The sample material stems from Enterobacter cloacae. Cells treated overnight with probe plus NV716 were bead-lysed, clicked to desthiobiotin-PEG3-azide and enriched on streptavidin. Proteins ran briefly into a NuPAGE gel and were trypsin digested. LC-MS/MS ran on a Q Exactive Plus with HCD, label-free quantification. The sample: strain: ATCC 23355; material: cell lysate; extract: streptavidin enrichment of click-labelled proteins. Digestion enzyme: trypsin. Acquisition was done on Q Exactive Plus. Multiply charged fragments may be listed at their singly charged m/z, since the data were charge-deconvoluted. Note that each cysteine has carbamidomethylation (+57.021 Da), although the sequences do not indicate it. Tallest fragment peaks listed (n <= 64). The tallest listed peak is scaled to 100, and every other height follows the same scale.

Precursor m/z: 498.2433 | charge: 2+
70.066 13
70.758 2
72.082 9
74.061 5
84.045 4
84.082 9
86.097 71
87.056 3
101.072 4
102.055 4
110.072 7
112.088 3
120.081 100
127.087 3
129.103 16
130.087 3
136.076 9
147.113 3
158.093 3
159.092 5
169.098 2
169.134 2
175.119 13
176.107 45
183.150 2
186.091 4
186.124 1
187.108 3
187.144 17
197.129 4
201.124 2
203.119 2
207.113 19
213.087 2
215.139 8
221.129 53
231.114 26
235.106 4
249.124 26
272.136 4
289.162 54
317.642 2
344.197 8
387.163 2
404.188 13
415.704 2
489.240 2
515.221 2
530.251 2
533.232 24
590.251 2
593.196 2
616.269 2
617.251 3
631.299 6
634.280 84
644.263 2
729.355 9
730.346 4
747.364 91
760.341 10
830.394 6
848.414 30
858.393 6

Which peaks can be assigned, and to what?
175.119  y1
289.162  y2
404.188  y3
533.232  y4
634.280  y5
317.642  y5++
747.364  y6
848.414  y7
249.124  b2
158.093  y1-NH3
272.136  y2-NH3
387.163  y3-NH3
515.221  y4-H2O
616.269  y5-H2O
617.251  y5-NH3
729.355  y6-H2O
830.394  y7-H2O
415.704  y7-H2O++
231.114  b2-H2O
344.197  b3-H2O
221.129  a2
489.240  prec-H2O++
187.144  int(TL-CO)
197.129  int(TL-H2O)
215.139  int(TL)
74.061  T immonium
84.045  E-H2O immonium
86.097  L/I immonium
87.056  N immonium
102.055  E immonium
112.088  R-NH3 immonium
120.081  F immonium

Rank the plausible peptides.
FTLTEDNR
Estimated probability: 0.99

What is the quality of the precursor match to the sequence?
The m/z calculates to 498.2433, so the error is +0.1 ppm.